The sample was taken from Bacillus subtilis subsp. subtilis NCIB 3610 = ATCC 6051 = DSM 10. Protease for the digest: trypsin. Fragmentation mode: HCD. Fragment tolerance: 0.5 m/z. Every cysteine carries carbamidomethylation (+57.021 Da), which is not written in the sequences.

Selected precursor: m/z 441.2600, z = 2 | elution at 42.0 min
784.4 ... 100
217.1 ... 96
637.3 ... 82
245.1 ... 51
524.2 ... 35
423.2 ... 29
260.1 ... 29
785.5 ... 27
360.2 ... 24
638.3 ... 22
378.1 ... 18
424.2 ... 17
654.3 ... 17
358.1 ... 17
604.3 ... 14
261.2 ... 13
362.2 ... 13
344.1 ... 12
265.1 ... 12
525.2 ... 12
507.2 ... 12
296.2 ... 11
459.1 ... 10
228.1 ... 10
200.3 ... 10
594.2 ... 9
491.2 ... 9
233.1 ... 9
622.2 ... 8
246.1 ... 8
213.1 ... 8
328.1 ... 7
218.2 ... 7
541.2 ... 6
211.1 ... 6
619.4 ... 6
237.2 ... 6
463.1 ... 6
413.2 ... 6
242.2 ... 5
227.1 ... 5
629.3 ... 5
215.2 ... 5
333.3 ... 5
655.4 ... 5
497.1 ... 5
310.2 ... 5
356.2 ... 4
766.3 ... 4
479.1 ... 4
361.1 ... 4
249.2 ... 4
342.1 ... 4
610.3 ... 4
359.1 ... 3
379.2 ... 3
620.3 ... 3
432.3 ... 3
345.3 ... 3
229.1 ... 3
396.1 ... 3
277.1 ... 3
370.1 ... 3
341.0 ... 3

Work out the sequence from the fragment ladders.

With m/z 441.2600 and charge 2+, the precursor has a neutral mass of 880.505 Da.

y ladder (C-terminus first), start = water + proton (19.018):
y2 260.1: +241.1 = a gap that could be K/Q + L/I
y3 423.2: +163.1 = Y
y4 524.2: +101.0 = T
y5 637.3: +113.1 = L/I
y6 784.4: +147.1 = F
Final y -> MH+: 97.1 = P

b ions: N-terminus first, starting mass one proton (1.007):
b2 245.1: +244.1 = a gap that could be D + E, or F + P, or L/I + M, or M(+15.99) + P
b3 358.1: +113.0 = L/I
b4 459.1: +101.0 = T
b5 622.2: +163.1 = Y
Step from the final b ion to the whole peptide (MH+ - H2O): 241.3 = a gap that could be K/Q + L/I

Putting the steps together: PFLTY[241.1 Da]. This is not a full sequence. Any L could be I.

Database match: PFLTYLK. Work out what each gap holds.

LK accounts for the 241.1 gap (calc. 241.179).
Total: 880.506 Da calculated, 880.505 Da from the precursor.

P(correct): 99%
Fragment assignments: [(260.1, "y_2+"), (423.2, "y_3+"), (524.2, "y_4+"), (637.3, "y_5+"), (784.4, "y_6+"), (245.1, "b_2+"), (358.1, "b_3+"), (459.1, "b_4+"), (622.2, "b_5+"), (242.2, "y_2-H2O+"), (507.2, "y_4-NH3+"), (619.4, "y_5-H2O+"), (766.3, "y_6-H2O+"), (227.1, "b_2-H2O+"), (604.3, "b_5-H2O+"), (217.1, "a_2+"), (359.1, "b_3+ isotope"), (525.2, "y_4+ isotope"), (638.3, "y_5+ isotope"), (785.5, "y_6+ isotope")]